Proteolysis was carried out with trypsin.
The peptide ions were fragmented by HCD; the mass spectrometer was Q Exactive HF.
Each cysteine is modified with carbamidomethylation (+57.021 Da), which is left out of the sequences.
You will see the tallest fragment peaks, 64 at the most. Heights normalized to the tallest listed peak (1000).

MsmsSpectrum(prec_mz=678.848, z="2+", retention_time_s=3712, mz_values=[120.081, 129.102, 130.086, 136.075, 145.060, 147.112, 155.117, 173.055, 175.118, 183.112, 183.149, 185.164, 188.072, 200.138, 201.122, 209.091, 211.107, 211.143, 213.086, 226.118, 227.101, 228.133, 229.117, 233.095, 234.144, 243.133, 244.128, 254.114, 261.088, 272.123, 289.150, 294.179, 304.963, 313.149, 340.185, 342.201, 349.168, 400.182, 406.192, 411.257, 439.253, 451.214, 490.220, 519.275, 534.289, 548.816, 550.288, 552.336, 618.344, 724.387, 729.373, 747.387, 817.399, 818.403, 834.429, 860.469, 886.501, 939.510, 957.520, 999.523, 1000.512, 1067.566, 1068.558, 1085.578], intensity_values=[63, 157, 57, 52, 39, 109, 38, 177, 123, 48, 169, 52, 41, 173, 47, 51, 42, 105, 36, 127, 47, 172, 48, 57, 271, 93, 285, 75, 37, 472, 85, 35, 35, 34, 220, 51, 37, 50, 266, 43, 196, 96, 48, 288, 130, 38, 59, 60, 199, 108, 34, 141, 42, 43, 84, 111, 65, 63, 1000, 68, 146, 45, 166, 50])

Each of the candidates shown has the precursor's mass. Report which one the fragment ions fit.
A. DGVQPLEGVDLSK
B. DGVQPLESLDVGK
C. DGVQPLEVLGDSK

Result: C, DGVQPLEVLGDSK.

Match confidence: very strong
Fragment ions: 957.52 = y(9); 272.12 = b(3); 519.28 = y(5); 244.13 = a(3); 234.14 = y(2); 406.19 = y(4); 340.19 = internal-PLE; 618.34 = y(6); 439.25 = internal-PLEV; 173.06 = b(2); 200.14 = internal-VQ-CO; 228.13 = internal-VQ; 183.15 = internal-PL-CO; 1068.56 = y(10)-NH3; 129.10 = y(1)-H2O; 747.39 = y(7); 534.29 = y(10)-H2O++; 226.12 = internal-QP; 860.47 = y(8); 147.11 = y(1); 211.14 = internal-PL; 243.13 = internal-LE; 254.11 = b(3)-H2O; 939.51 = y(9)-H2O; 552.34 = internal-PLEVL; 130.09 = y(1)-NH3; 342.20 = internal-LEV; 1085.58 = y(10); 400.18 = b(4); 229.12 = internal-EV; 201.12 = internal-EV-CO; 1067.57 = y(10)-H2O; 211.11 = internal-EV-H2O; 145.06 = a(2); 349.17 = y(3); 729.37 = y(7)-H2O